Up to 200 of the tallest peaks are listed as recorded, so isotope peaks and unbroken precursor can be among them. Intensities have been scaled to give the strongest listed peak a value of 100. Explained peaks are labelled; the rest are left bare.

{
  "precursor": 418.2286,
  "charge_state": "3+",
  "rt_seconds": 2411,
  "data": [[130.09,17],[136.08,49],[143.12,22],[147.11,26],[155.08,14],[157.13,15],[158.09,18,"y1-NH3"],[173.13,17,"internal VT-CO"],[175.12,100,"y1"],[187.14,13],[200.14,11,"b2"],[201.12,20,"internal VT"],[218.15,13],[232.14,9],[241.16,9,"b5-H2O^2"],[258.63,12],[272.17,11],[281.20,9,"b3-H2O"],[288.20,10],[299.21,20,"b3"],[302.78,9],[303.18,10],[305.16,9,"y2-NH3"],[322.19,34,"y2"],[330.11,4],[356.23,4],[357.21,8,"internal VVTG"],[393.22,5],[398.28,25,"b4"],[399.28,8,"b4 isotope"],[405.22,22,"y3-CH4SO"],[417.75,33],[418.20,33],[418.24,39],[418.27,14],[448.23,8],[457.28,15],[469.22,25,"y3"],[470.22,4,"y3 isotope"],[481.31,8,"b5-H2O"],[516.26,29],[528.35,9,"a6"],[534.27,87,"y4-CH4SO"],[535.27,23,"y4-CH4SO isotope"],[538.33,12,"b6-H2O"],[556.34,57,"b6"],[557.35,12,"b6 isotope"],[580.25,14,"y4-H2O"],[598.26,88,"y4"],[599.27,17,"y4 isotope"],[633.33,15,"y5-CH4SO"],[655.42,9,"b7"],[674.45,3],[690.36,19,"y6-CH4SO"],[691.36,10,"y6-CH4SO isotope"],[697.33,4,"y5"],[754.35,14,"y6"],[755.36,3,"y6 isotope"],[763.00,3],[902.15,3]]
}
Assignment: KAVVTGVEM[+15.9949]FR (99%)
Modified residues: oxidation on M9
Formula: C55H93N15O16S
Calculated mass: 1251.6645 Da
Precursor error: -0.5 ppm
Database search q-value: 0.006
Measured neutral mass: 1251.664 Da
Specificity: one end was not made by the enzyme
Order taken from the database: K1-A2

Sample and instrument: Digestion of the proteins employed trypsin. Analysis was carried out on Q Exactive.